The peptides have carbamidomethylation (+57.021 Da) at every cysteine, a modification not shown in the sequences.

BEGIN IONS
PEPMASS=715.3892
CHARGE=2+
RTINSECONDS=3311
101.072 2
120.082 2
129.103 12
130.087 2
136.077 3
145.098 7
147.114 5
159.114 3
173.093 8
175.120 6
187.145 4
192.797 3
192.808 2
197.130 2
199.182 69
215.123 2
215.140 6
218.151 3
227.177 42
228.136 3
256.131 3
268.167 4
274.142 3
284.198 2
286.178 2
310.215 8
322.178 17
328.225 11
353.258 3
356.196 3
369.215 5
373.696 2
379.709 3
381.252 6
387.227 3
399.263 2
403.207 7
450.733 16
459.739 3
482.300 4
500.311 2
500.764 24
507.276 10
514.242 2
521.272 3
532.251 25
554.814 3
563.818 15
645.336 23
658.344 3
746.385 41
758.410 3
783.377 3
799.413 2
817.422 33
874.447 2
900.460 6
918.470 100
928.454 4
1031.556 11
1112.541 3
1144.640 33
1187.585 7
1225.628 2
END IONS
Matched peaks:
175.120: y1
403.207: y3
532.251: y4
645.336: y5
746.385: y6
373.696: y6++
817.422: y7
918.470: y8
459.739: y8++
1031.556: y9
1144.640: y10
514.242: y4-H2O
799.413: y7-H2O
900.460: y8-H2O
450.733: y8-H2O++
507.276: y9-H2O++
563.818: y10-H2O++
145.098: TA-CO internal
173.093: TA internal
187.145: LT-CO internal
197.130: LT-H2O internal
199.182: IL-CO internal
215.140: LT internal
227.177: IL internal
256.131: TAT-H2O internal
268.167: LTA-H2O internal
274.142: TAT internal
286.178: LTA internal
310.215: ILT-H2O internal
328.225: ILT internal
387.227: LTAT internal
399.263: ILTA internal
Sequences that fit:
1) [Acetyl]-DKILTATIENNR - 0.95
Molecular formula: C60H104N18O22
Calculated monoisotopic mass: 1428.7573 Da
Bonds covered: 9 of 11
Source protein: Keratin, type I cytoskeletal 13 (KRT13, P13646)
Residues: 164-175
Protein's organism: Homo sapiens
Measured neutral mass: 1428.764 Da
Order taken from the database: D1-K2

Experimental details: The sample derives from Homo sapiens. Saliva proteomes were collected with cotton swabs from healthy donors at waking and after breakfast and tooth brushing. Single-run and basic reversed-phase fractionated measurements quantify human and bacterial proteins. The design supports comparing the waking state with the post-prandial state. Sample details: material: saliva; clinical group: healthy; fraction: 2. Proteins were digested with trypsin. Fragmentation: HCD.